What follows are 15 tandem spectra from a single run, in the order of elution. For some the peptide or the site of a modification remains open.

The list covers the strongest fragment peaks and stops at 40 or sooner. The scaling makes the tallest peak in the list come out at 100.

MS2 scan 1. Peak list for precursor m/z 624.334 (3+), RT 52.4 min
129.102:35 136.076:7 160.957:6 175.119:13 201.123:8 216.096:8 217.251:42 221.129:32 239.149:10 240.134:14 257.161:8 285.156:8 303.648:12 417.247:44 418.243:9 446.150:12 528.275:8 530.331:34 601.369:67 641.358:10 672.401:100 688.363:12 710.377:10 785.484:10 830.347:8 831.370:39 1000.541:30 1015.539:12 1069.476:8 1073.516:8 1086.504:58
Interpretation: KQPSSLSQDDIAALGNVK, probability 99%
Ions assigned: y1-H2O 129.10; internal SL 201.12; internal SQ 216.10; b4++ 221.13; b2-H2O 239.15; b2-NH3 240.13; b2 257.16; internal LGN 285.16; y4 417.25; internal SQDD 446.15; b5 528.28; y5 530.33; y6 601.37; b6 641.36; y7 672.40; b7-H2O 710.38; y8 785.48; y10 1015.54; b10-NH3 1069.48; b10 1086.50

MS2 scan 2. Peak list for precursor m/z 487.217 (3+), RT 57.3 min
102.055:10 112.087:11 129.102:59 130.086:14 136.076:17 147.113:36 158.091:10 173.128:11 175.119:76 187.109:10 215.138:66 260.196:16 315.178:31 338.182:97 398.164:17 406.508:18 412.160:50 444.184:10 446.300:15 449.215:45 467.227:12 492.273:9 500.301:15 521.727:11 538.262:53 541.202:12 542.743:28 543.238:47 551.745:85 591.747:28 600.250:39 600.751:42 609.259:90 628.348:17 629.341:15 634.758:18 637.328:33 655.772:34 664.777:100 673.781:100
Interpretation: IEDQLGEVAEYR plus a calcium ion in place of two protons (+37.947 Da), site not determined, probability 90%
Ions assigned: imm E 102.06; imm R-NH3 112.09; imm Y 136.08; y1-NH3 158.09; y1 175.12; a2 215.14; y2 338.18; y10+++ 406.51; y3-H2O 449.22; y3 467.23; y4 538.26; y9-H2O++ 542.74; y9++ 551.75; y10-H2O++ 600.25; y10-NH3++ 600.75; y10++ 609.26; y5 637.33; y11-H2O++ 664.78; y11++ 673.78

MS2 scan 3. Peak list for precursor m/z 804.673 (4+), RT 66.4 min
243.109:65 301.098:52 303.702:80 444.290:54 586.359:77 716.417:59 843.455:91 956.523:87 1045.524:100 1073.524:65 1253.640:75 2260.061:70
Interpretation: NQAYRPLLLTTDNGIKAYHSDQEAAGLVR isolated at M+1, probability 90%
Ions assigned: b2 243.11; y4 444.29; y6 586.36; b7 843.46; b8 956.52; y10 1045.52; y20++ 1073.52

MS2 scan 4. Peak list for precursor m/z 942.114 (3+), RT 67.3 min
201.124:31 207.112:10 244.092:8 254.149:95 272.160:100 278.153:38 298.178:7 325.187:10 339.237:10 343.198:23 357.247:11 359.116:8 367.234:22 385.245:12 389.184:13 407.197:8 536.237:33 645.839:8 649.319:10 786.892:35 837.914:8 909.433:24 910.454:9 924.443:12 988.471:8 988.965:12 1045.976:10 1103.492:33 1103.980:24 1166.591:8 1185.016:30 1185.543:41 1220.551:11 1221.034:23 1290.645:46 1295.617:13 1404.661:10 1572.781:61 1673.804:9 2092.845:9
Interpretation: LASLAYDDQC(pam)TPANPRQPYIEEMK, probability 90%
Ions assigned: internal SL 201.12; internal DQ 244.09; b3-H2O 254.15; b3 272.16; y2 278.15; internal ASLA 343.20; a4 357.25; internal DDQ 359.12; b4-H2O 367.23; b4 385.25; y3-H2O 389.18; y3 407.20; y4 536.24; y10++ 645.84; y5 649.32; y13++ 786.89; y7 909.43; y15++ 924.44; y16++ 988.47; y16++ 13C 988.97; y17++ 1045.98; y18++ 1103.49; y19++ 1185.02; y20++ 1220.55; y10 1290.65; y13 1572.78; y14 1673.80

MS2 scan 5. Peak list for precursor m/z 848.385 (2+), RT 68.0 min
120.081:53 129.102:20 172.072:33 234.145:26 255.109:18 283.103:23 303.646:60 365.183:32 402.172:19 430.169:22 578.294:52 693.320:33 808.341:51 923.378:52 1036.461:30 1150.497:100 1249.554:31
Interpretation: GNAGFVNLDDN(deam)NVMSK, probability 85%; alternatively GNAGFVNLDDNN(deam)VMSK, probability 10%
The peaks do not settle the modification site.
Ions assigned for the leading candidate: imm F 120.08; y1-H2O 129.10; b2 172.07; y2 234.15; b4-NH3 283.10; y3 365.18; b5-NH3 430.17; y5 578.29; y6 693.32; y7 808.34; y8 923.38; y9 1036.46; y10 1150.50; y11 1249.55

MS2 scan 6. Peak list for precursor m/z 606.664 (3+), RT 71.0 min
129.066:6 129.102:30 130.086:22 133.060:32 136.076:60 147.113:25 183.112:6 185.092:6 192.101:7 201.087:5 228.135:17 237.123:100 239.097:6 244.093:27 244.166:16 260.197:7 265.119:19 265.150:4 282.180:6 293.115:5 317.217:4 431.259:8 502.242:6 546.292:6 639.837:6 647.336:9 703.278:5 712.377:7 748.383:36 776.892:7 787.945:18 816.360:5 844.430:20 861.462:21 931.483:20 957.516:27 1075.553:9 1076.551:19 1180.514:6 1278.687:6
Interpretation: N(deam)QAYRPLLLTTDNGIK, probability 75%; alternatively NQ(deam)AYRPLLLTTDNGIK, probability 25%
The peaks do not settle the modification site.
Ions assigned for the leading candidate: y1-H2O 129.10; y1-NH3 130.09; imm Y 136.08; y1 147.11; b2 244.09; y2 260.20; y3 317.22; y4 431.26; y5 546.29; y6 647.34; y7 748.38; y14++ 787.95; b7 844.43; y8 861.46; b8 957.52

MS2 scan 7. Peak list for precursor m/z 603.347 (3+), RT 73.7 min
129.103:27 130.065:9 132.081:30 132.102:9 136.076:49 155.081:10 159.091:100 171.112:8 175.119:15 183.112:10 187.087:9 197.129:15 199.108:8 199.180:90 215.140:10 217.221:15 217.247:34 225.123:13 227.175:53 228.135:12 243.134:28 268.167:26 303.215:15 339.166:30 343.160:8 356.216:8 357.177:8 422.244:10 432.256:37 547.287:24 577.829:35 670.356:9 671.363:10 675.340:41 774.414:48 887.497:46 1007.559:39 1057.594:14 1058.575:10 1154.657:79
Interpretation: LLELNAPGIIVQN(deam)EKR, probability 98%
Ions assigned: internal PG 155.08; internal GI 171.11; y1 175.12; a2 199.18; internal LE-CO 215.14; internal LE-H2O 225.12; b2 227.18; internal LN 228.14; internal LE 243.13; internal PGI 268.17; y2 303.22; internal ELN-H2O 339.17; internal VQN(deam) 343.16; b3 356.22; internal ELN 357.18; y3 432.26; y4 547.29; y10++ 577.83; y5 675.34; y6 774.41; y7 887.50; y9 1057.59; y10 1154.66

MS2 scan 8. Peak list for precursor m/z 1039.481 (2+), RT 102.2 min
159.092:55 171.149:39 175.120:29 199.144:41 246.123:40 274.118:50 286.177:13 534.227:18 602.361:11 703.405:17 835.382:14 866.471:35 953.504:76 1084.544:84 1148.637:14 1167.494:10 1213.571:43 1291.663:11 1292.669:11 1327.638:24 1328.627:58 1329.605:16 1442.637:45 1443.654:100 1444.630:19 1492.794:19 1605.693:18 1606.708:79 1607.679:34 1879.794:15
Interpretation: VVSWYDN(deam)EMSYTSQLVR, probability 98%
Ions assigned: imm W 159.09; a2 171.15; y1 175.12; b2 199.14; internal SW-CO 246.12; internal SW 274.12; b3 286.18; y5 602.36; y6 703.41; y7 866.47; y8 953.50; y9 1084.54; y10 1213.57; y11 1328.63; y12 1443.65; y13 1606.71; y15 1879.79

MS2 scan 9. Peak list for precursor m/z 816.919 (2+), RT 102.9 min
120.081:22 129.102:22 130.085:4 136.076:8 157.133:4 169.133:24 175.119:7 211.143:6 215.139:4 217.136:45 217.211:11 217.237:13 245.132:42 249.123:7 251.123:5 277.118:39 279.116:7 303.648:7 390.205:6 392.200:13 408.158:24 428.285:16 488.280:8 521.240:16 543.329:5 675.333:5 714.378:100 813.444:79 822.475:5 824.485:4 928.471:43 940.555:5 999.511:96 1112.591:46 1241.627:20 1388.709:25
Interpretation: IMFEIADVPEE(me)VAR, probability 75%; alternatively IMFEIADVPE(me)EVAR, probability 10%; alternatively something unlisted, probability 15%
The peaks do not settle the modification site.
Ions assigned for the leading candidate: imm F 120.08; y1 175.12; a2 217.14; b2 245.13; internal FE-CO 249.12; internal MF-CO 251.12; internal FE 277.12; internal MF 279.12; internal FEI 390.21; b3 392.20; internal MFE 408.16; y4 488.28; b4 521.24; y6 714.38; y7 813.44; y8 928.47; y9 999.51; y10 1112.59; y11 1241.63; y12 1388.71

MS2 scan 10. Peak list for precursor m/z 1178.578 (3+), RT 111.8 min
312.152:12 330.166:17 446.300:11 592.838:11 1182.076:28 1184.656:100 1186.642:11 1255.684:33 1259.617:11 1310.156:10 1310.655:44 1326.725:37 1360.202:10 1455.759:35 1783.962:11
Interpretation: ITDANGNEVTGVSVDN(deam)YTNLEAAPQEIRDVLSK, probability 55%; alternatively ITDANGNEVTGVSVDNYTN(deam)LEAAPQEIRDVLSK, probability 25%; alternatively something unlisted, probability 20%
The peaks do not settle the modification site.
Ions assigned for the leading candidate: b3-H2O 312.15; b3 330.17; y4 446.30; y10++ 592.84; y21++ 1182.08; y10 1184.66; y11 1255.68; y24++ 1310.66; y12 1326.73; y25++ 1360.20; y13 1455.76; y16 1783.96

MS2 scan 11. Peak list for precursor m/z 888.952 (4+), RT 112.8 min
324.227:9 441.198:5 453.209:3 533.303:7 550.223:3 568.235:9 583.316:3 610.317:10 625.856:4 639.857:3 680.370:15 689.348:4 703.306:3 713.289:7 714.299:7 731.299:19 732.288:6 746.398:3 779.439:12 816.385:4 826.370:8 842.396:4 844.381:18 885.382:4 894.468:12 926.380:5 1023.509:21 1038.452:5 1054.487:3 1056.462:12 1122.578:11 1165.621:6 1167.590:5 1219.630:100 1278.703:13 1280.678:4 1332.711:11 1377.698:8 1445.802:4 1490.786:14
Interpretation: no confident match

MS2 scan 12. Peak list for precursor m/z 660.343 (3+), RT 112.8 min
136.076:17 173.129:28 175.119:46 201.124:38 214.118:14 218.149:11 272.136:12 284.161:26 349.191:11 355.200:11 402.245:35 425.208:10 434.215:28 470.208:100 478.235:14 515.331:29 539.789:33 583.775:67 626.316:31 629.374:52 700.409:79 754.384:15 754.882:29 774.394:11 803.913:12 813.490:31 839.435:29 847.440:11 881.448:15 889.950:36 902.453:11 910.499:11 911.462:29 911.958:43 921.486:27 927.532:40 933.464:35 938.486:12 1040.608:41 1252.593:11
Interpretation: LSTAVSNLDINIANILNR with a calcium ion in place of two protons (+37.947 Da) (unlocalised), probability 90%
Ions assigned: a2 173.13; y1 175.12; b2 201.12; y2-NH3 272.14; b3-H2O 284.16; b4-H2O 355.20; y3 402.25; y4 515.33; y5 629.37; y6 700.41; y13++ 754.38; y14++ 803.91; y7 813.49; y15++ 839.44; y16-NH3++ 881.45; y16++ 889.95; y8-NH3 910.50; y8 927.53; y17++ 933.46; y9 1040.61

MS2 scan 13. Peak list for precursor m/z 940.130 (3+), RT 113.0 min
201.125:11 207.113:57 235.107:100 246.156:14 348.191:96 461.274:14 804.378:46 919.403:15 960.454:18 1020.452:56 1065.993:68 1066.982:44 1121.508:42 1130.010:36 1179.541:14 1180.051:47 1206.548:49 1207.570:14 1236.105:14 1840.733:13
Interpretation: AYLLVQPDLTFETVSVTDTQAEEAR and a sodium ion in place of a proton (+21.982 Da), position not fixed by the fragments, probability 40%; alternatively something unlisted, probability 60%
Ions assigned: a2 207.11; b2 235.11; y2 246.16; b3 348.19; b4 461.27; y7 804.38; y8 919.40; y9 1020.45; y19++ 1065.99; y20-NH3++ 1121.51; y20++ 1130.01; y21++ 1179.54; y11 1206.55; y22++ 1236.11

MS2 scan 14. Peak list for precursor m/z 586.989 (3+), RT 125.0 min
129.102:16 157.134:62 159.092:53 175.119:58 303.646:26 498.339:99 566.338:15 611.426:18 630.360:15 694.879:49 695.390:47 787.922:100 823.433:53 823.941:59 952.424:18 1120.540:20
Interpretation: LAWEEPFGPVLPIIR, carrying a sodium ion in place of a proton (+21.982 Da) at an undetermined site, probability 90%
Ions assigned: a2 157.13; imm W 159.09; y1 175.12; y4 498.34; y5 611.43; y11++ 630.36; y12++ 694.88; y13++ 787.92; y14++ 823.43; y14++ 13C 823.94; b8 952.42

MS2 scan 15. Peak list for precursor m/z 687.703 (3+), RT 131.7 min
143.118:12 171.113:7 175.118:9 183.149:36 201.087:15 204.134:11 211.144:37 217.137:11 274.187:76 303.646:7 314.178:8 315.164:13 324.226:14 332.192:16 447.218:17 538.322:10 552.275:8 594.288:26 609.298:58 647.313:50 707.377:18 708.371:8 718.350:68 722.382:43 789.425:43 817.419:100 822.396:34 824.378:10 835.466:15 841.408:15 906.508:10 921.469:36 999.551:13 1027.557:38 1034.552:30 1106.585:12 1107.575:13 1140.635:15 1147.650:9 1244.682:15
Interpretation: VRD(me)FDAVPLLVDIFDQGK, probability 35%; alternatively VRDFD(me)AVPLLVDIFDQGK, probability 35%; alternatively VR(me)DFDAVPLLVDIFDQGK, probability 15%
The peaks do not settle the modification site.
Ions assigned for the leading candidate: internal AV-CO 143.12; internal AV 171.11; internal PL-CO 183.15; y2 204.13; internal PL 211.14; y3-NH3 315.16; internal PLL 324.23; y3 332.19; y4 447.22; internal PLLVD 538.32; y5 594.29; b5 647.31; y6 707.38; b6 718.35; a7 789.43; b7 817.42; y7 822.40; y8 921.47; b9 1027.56; y9 1034.55; b10 1140.64; y11 1244.68

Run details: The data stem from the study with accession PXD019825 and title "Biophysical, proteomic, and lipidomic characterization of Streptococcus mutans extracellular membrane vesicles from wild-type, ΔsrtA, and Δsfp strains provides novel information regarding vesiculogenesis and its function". Taxonomy: Streptococcus mutans serotype C. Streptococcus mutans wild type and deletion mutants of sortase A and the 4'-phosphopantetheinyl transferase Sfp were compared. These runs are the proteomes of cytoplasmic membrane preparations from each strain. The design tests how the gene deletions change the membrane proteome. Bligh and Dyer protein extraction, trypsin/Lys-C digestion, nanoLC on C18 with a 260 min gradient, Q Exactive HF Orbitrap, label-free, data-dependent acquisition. Experimental condition: material: cytoplasmic membrane; medium: Terleckyj defined medium; genotype: sfp deletion. The proteins were cleaved with trypsin. Instrument | Q Exactive HF.